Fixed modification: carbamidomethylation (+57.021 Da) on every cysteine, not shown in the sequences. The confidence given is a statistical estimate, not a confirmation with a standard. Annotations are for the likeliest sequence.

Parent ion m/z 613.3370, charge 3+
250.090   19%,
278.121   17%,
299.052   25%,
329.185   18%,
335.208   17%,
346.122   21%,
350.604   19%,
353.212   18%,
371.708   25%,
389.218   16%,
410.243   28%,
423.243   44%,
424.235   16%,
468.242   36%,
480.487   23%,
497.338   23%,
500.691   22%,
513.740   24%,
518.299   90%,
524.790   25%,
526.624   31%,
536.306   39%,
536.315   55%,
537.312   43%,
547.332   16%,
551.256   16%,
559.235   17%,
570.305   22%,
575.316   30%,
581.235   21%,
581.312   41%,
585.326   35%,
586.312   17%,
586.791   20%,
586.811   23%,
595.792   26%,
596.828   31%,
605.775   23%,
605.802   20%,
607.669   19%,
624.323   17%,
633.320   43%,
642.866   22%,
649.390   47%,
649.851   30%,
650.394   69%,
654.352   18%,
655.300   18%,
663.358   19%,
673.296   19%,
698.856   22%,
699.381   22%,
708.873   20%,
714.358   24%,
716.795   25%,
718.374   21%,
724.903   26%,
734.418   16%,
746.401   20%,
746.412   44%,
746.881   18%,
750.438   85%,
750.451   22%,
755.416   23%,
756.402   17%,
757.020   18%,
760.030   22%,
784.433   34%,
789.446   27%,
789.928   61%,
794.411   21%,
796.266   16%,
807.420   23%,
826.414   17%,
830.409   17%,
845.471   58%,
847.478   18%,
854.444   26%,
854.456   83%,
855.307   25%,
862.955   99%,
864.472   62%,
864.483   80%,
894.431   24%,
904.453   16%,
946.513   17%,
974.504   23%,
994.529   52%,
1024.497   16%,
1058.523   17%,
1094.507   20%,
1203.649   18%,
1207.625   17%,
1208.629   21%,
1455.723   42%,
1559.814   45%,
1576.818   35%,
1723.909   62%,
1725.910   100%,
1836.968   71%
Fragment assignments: 536.306 is y4 | 649.390 is y5 +I | 750.438 is y6 +T | 864.483 is y7 +N | 1207.625 is y10 +DVE | 724.903 is y12(2+) +KL | 862.955 is y14(2+) +FE | 518.299 is b4 | 746.412 is b6 +LD | 845.471 is b7 +V | 423.243 is b7(2+) | 974.504 is b8 +E | 424.235 is y7-NH3(2+) | 595.792 is y10-NH3(2+) | 1559.814 is y13-H2O | 854.444 is y14-NH3(2+) | 586.312 is b10-H2O(2+) | 586.791 is b10-NH3(2+) | 607.669 is p-NH3(3+) | 586.811 is b10-H2O(2+) 13C | 1208.629 is y10 13C
Potential peptides: {"IFEKLDVENTIEIFK": "very strong"}
Calculated monoisotopic mass: 1836.9873 Da; Precursor mass error: +1.0 ppm; Matched intensity: 28%; Backbone bonds with an ion: 10 of 14; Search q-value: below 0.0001; Order not fixed by the main ion series: F2-E3, E12-K15

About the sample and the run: The analysed material came from Chryseobacterium nematophagum. The sample: material: culture supernatant (secreted proteins); time: overnight culture; extract: TCA precipitation. Digestion enzyme: trypsin. What were the spectra measured on? timsTOF HT.